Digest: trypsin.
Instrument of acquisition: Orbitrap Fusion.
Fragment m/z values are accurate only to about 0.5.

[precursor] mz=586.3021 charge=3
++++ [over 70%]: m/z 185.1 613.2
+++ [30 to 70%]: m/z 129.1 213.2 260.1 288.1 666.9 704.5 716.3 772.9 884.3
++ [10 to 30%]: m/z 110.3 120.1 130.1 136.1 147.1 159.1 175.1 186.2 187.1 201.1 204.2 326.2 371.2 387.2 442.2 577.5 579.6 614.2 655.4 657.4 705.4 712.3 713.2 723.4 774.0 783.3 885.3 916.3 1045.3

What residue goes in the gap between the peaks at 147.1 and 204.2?
Measured gap 57.1 versus residue mass 57.0: a match to glycine (G).

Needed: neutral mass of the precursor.
1755.884 Da, where the mass equals 3 times (m/z − 1.00728).

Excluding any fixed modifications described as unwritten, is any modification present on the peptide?
Yes. Reportable: carbamidomethylation on C11.

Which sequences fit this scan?
1. IVLVSSLEGHC[+57.0215]QTEGK | 99%

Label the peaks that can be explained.
y1-H2O+ 129.1, y1+ 147.1, a2+ 185.1, y2-NH3+ 187.1, y2+ 204.2, b2+ 213.2, b3+ 326.2, y10+++ 387.2, y12++ 666.9, y13++ 716.3, y14++ 772.9, y8+ 916.3, y9+ 1045.3